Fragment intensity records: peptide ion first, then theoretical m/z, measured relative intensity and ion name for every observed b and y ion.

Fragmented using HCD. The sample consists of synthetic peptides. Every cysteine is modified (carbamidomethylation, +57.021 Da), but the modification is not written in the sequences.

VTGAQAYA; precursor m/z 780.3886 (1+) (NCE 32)
    '201.1234': 59 "b2"
    '253.1183': 55 "y2"
    '258.1448': 43 "b3"
    '324.1554': 9 "y3"
    '329.1819': 95 "b4"
    '452.2140': 22 "y4"
    '457.2405': 77 "b5"
    '528.2776': 100 "b6"
    '691.3409': 17 "b7"

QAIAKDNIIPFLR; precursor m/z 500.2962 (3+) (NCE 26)
    '175.1190': 2 "y1"
    '200.1030': 3 "b2"
    '266.6657': 14 "y4 2+"
    '313.1870': 1 "b3"
    '323.2078': 2 "y5 2+"
    '427.7402': 4 "b8 2+"
    '435.2714': 2 "y3"
    '494.2847': 74 "y8 2+"
    '532.3242': 100 "y4"
    '558.3322': 2 "y9 2+"
    '593.8508': 4 "y10 2+"
    '645.4083': 9 "y5"
    '650.3928': 7 "y11 2+"
    '685.9114': 3 "y12 2+"
    '854.4730': 6 "b8"

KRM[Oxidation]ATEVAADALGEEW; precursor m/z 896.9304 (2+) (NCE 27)
    '205.0972': 19 "y1"
    '285.2033': 2 "b2"
    '334.1397': 19 "y2"
    '452.2395': 5 "b8 2+"
    '463.1823': 5 "y3"
    '487.7580': 5 "b9 2+"
    '503.2759': 2 "b4"
    '520.2038': 13 "y4"
    '545.2715': 25 "b10 2+"
    '580.7900': 46 "b11 2+"
    '604.3235': 3 "b5"
    '633.2878': 14 "y5"
    '637.3321': 36 "b12 2+"
    '665.8428': 21 "b13 2+"
    '704.3250': 14 "y6"
    '730.3641': 70 "b14 2+"
    '733.3661': 11 "b6"
    '794.8854': 100 "b15 2+"
    '819.3519': 3 "y7"
    '832.4346': 19 "b7"
    '890.3890': 3 "y8"
    '903.4717': 16 "b8"
    '961.4261': 3 "y9"
    '974.5088': 14 "b9"
    '1089.5358': 27 "b10"
    '1160.5729': 17 "b11"
    '1273.6569': 21 "b12"
    '1330.6783': 6 "b13"
    '1459.7209': 6 "b14"

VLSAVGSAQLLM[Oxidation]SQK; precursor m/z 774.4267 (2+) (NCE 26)
    '147.1128': 6 "y1"
    '213.1598': 21 "b2"
    '275.1714': 2 "y2"
    '300.1918': 8 "b3"
    '362.2034': 13 "y3"
    '371.2289': 26 "b4"
    '470.2973': 14 "b5"
    '509.2388': 15 "y4"
    '527.3188': 4 "b6"
    '589.3159': 9 "y11 2+"
    '622.3229': 15 "y5"
    '624.8345': 2 "y12 2+"
    '668.3505': 8 "y13 2+"
    '685.3879': 39 "b8"
    '724.8925': 2 "y14 2+"
    '735.4069': 12 "y6"
    '813.4465': 2 "b9"
    '863.4655': 18 "y7"
    '926.5306': 2 "b10"
    '934.5026': 16 "y8"
    '1021.5347': 23 "y9"
    '1078.5562': 100 "y10"
    '1177.6245': 26 "y11"
    '1248.6616': 7 "y12"
    '1335.6937': 24 "y13"

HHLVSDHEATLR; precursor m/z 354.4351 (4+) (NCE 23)
    '138.0662': 8 "b2 2+"
    '175.1190': 18 "y1"
    '194.6082': 5 "b3 2+"
    '195.1290': 3 "y3 2+"
    '230.6475': 17 "y4 2+"
    '244.1424': 10 "b4 2+"
    '275.1251': 80 "b2"
    '276.1367': 30 "b7 3+"
    '288.2030': 13 "y2"
    '310.1543': 7 "y8 3+"
    '319.1509': 37 "b8 3+"
    '342.8299': 12 "b9 3+"
    '345.1719': 8 "b6 2+"
    '363.6983': 42 "y6 2+"
    '380.8718': 3 "y10 3+"
    '388.2092': 43 "b3"
    '389.2507': 27 "y3"
    '413.7014': 18 "b7 2+"
    '414.2072': 7 "b11 3+"
    '421.2118': 10 "y7 2+"
    '460.2878': 37 "y4"
    '464.7278': 100 "y8 2+"
    '478.2227': 3 "b8 2+"
    '514.2620': 23 "y9 2+"
    '589.3304': 17 "y5"
    '689.3365': 8 "b6"

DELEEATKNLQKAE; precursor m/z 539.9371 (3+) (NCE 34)
    '148.0604': 31 "y1"
    '219.0975': 16 "y2"
    '245.0768': 100 "b2"
    '347.1925': 35 "y3"
    '358.1609': 10 "b3"
    '415.7402': 6 "y7 2+"
    '466.2640': 10 "y8 2+"
    '475.2511': 12 "y4"
    '487.2035': 2 "b4"
    '501.7826': 20 "y9 2+"
    '566.3038': 29 "y10 2+"
    '588.3351': 7 "y5"
    '630.8251': 34 "y11 2+"
    '687.3672': 33 "y12 2+"
    '702.3781': 13 "y6"
    '751.8885': 2 "y13 2+"
    '830.4730': 8 "y7"
    '931.5208': 9 "y8"
    '1002.5579': 6 "y9"
    '1131.6005': 5 "y10"

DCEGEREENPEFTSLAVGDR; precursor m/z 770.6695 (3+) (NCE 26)
    '175.1190': 15 "y1"
    '276.0649': 21 "b2"
    '290.1459': 3 "y2"
    '315.6821': 1 "y6 2+"
    '347.1674': 38 "y3"
    '405.1075': 8 "b3"
    '409.7220': 2 "y8 2+"
    '446.2358': 48 "y4"
    '462.1289': 2 "b4"
    '483.2562': 3 "y9 2+"
    '503.1826': 5 "b8 2+"
    '517.2729': 100 "y5"
    '560.2040': 27 "b9 2+"
    '596.3038': 63 "y11 2+"
    '608.7304': 18 "b10 2+"
    '630.3569': 47 "y6"
    '653.3253': 4 "y12 2+"
    '673.2517': 50 "b11 2+"
    '717.3890': 74 "y7"
    '746.7859': 28 "b12 2+"
    '747.2726': 25 "b6"
    '797.3098': 15 "b13 2+"
    '818.4366': 87 "y8"
    '840.8257': 4 "b14 2+"
    '860.4185': 3 "y15 2+"
    '876.3152': 5 "b7"
    '897.3678': 2 "b15 2+"
    '932.8864': 4 "b16 2+"
    '953.4505': 14 "y17 2+"
    '965.5051': 88 "y9"
    '1005.3578': 22 "b8"
    '1017.9718': 17 "y18 2+"
    '1094.5476': 10 "y10"
    '1119.4008': 90 "b9"
    '1191.6005': 15 "y11"
    '1345.4961': 20 "b11"
    '1492.5645': 4 "b12"

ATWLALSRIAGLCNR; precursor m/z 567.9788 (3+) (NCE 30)
    '173.0921': 9 "b2"
    '175.1190': 2 "y1"
    '359.1714': 9 "b3"
    '449.1925': 2 "y3"
    '450.2585': 3 "b8 2+"
    '472.2554': 4 "b4"
    '480.2638': 4 "y8 2+"
    '523.7798': 14 "y9 2+"
    '543.2925': 2 "b5"
    '580.3218': 31 "y10 2+"
    '615.8404': 100 "y11 2+"
    '619.2980': 9 "y5"
    '672.3824': 61 "y12 2+"
    '690.3351': 6 "y6"
    '765.4221': 33 "y13 2+"
    '803.4193': 2 "y7"
    '815.9459': 1 "y14 2+"

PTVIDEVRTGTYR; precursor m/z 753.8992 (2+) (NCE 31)
    '175.1190': 3 "y1"
    '199.1077': 2 "b2"
    '298.1761': 1 "b3"
    '426.7379': 1 "y7 2+"
    '491.2592': 6 "y8 2+"
    '753.4002': 5 "y6"
    '754.3981': 100 "b7"

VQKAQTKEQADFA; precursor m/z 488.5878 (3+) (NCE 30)
    '228.1343': 36 "b2"
    '237.1234': 40 "y2"
    '352.1503': 1 "y3"
    '356.2292': 4 "b3"
    '427.2664': 9 "b4"
    '457.2587': 2 "b8 2+"
    '521.2880': 7 "b9 2+"
    '555.3250': 6 "b5"
    '556.8066': 11 "b10 2+"
    '614.3200': 100 "b11 2+"
    '618.8146': 4 "y11 2+"
    '656.3726': 3 "b6"
    '682.8439': 2 "y12 2+"
    '687.8542': 7 "b12 2+"
    '784.4676': 1 "b7"
    '913.5101': 2 "b8"

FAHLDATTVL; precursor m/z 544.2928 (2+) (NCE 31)
    '132.1019': 100 "y1"
    '219.1128': 3 "b2"
    '231.1703': 64 "y2"
    '328.1635': 2 "b6 2+"
    '356.1717': 33 "b3"
    '469.2558': 26 "b4"
    '584.2827': 26 "b5"
    '655.3198': 59 "b6"
    '756.3675': 36 "b7"
    '857.4152': 86 "b8"
    '956.4836': 19 "b9"

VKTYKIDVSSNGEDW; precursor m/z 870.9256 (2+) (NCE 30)
    '205.0972': 46 "y1"
    '228.1707': 52 "b2"
    '320.1241': 100 "y2"
    '329.2183': 21 "b3"
    '492.2816': 13 "b4"
    '620.2311': 12 "y5"
    '620.3766': 20 "b5"
    '646.8459': 10 "b12 2+"
    '707.2631': 16 "y6"
    '711.3672': 23 "b13 2+"
    '733.4607': 27 "b6"
    '768.8807': 62 "b14 2+"
    '794.2952': 19 "y7"
    '821.3914': 11 "y14 2+"
    '848.4876': 38 "b7"
    '893.3635': 11 "y8"
    '947.5560': 63 "b8"
    '1034.5880': 33 "b9"
    '1121.6201': 9 "b10"
    '1235.6631': 18 "b11"
    '1292.6844': 15 "b12"
    '1412.6328': 9 "y12"
    '1421.7271': 35 "b13"
    '1513.6805': 31 "y13"
    '1536.7540': 24 "b14"

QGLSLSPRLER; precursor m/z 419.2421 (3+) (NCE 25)
    '175.1190': 4 "y1"
    '335.7034': 9 "y5 2+"
    '379.2194': 51 "y6 2+"
    '435.7614': 43 "y7 2+"
    '479.2774': 100 "y8 2+"
    '535.8195': 19 "y9 2+"
    '564.3302': 17 "y10 2+"

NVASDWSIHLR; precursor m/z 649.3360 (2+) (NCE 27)
    '175.1190': 12 "y1"
    '214.1186': 44 "b2"
    '285.1557': 16 "b3"
    '288.2030': 6 "y2"
    '372.1878': 4 "b4"
    '406.2323': 3 "y6 2+"
    '425.2619': 9 "y3"
    '487.2147': 4 "b5"
    '507.2618': 5 "y8 2+"
    '538.3460': 6 "y4"
    '542.7803': 24 "y9 2+"
    '592.3146': 5 "y10 2+"
    '625.3780': 18 "y5"
    '811.4573': 21 "y6"
    '926.4843': 18 "y7"
    '1013.5163': 58 "y8"
    '1084.5535': 100 "y9"